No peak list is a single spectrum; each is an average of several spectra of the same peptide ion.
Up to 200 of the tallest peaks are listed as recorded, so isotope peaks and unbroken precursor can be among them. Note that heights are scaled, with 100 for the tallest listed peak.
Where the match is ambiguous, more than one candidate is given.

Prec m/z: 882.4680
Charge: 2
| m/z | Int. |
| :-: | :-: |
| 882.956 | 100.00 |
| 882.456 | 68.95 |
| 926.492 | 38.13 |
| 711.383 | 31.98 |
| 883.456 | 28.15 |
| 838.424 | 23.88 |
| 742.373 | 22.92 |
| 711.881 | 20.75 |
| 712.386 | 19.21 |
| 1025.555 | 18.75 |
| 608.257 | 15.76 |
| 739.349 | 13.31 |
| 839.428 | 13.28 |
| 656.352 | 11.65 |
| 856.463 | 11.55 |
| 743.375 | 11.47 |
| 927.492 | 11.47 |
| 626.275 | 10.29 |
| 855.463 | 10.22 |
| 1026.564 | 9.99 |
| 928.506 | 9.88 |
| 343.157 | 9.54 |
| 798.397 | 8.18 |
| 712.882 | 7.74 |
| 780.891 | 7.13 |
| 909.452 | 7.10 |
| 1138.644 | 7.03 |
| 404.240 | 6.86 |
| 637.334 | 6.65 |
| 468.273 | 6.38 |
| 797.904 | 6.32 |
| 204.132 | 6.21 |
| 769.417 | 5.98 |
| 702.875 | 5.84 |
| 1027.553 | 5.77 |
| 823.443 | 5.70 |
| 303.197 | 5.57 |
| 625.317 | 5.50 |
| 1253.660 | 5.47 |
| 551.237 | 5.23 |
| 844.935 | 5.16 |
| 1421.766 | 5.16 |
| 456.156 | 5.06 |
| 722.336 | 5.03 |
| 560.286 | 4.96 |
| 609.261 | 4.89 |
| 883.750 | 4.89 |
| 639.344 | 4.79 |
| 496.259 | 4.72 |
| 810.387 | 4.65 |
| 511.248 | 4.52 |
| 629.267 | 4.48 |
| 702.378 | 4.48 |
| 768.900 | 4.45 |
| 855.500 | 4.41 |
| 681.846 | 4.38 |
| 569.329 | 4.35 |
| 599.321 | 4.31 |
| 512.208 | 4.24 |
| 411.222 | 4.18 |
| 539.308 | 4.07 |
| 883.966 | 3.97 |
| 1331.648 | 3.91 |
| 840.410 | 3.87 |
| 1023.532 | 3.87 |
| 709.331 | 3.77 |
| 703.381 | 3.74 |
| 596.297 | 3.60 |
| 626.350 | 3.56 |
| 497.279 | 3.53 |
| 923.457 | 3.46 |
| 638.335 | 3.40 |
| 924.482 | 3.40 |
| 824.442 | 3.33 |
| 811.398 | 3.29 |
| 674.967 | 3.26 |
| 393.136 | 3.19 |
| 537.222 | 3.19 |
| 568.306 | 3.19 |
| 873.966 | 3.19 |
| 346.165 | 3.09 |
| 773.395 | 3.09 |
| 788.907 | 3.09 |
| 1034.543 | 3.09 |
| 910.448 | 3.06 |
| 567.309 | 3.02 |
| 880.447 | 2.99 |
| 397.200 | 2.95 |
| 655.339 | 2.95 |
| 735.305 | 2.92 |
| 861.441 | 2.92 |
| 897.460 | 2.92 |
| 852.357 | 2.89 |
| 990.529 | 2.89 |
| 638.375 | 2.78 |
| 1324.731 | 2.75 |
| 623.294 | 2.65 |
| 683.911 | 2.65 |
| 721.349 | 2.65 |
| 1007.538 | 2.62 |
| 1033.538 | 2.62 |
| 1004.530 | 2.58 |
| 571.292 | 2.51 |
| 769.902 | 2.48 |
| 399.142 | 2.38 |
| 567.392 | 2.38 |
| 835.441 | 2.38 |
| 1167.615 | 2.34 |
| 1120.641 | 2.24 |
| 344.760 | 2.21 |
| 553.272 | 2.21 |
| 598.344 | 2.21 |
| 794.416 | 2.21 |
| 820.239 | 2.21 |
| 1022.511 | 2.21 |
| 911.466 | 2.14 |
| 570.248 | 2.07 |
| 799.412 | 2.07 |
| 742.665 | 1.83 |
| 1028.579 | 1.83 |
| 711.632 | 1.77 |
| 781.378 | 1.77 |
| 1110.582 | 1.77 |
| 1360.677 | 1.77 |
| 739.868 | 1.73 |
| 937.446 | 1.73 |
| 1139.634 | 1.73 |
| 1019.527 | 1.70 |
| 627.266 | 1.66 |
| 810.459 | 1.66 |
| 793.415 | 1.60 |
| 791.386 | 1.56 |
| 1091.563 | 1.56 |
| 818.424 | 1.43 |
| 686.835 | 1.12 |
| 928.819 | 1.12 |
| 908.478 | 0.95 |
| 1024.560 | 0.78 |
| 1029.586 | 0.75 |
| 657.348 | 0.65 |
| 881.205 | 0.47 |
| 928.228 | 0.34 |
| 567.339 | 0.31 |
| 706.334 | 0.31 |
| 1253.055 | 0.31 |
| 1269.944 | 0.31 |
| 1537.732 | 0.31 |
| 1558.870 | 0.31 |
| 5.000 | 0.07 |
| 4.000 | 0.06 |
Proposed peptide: GLGDPADLVALSGGHTVGK (very high)
Elemental formula: C76H126N22O26
Monoisotopic mass: 1762.9214 Da
Intensity explained: 70%
Residues the ladder does not order: G1-G3, G14-H15, G18-K19
Interpreted peaks:
y2+ 204.132
y3+ 303.197
b4+ 343.157
int(PADL) 397.200
int(DPAD) 399.142
y4+ 404.240
b6+ 511.248
int(PADLVA) 567.309
y6+ 598.344
b7-H2O+ 608.257
b7-H2O+ isotope 609.261
b7+ 626.275
y7-H2O+ 637.334
y7-H2O+ isotope 638.335
y7+ 655.339
y15-H2O++ 702.378
y15-NH3++ 702.875
y15-NH3++ isotope 703.381
y15++ 711.383
y15++ isotope 711.881
y15++ 2nd isotope 712.386
y15++ 3rd isotope 712.882
b8-H2O+ 721.349
b16-H2O++ 722.336
b8+ 739.349
y8+ 742.373
y8+ isotope 743.375
y16++ 768.900
b17++ 780.891
y17-NH3++ 788.907
b9+ 838.424
b9+ isotope 839.428
y18-H2O++ 844.935
y9+ 855.463
parent-NH3++ 873.966
parent++ 882.456
parent++ isotope 882.956
parent++ 2nd isotope 883.456
parent++ 3rd isotope 883.966
y10-H2O+ 908.478
b10+ 909.452
b10+ isotope 910.448
y10+ 926.492
y10+ isotope 927.492
y10+ 2nd isotope 928.506
b11-H2O+ 1004.530
y11-H2O+ 1007.538
b11+ 1022.511
y11+ 1025.555
y11+ isotope 1026.564
y11+ 2nd isotope 1027.553
b12-H2O+ 1091.563
y12-H2O+ 1120.641
y12+ 1138.644
y12+ isotope 1139.634
y13+ 1253.660
y14+ 1324.731
b15+ 1360.677
y15+ 1421.766

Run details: The biological source of the sample is Zea mays. Frag. method: CID.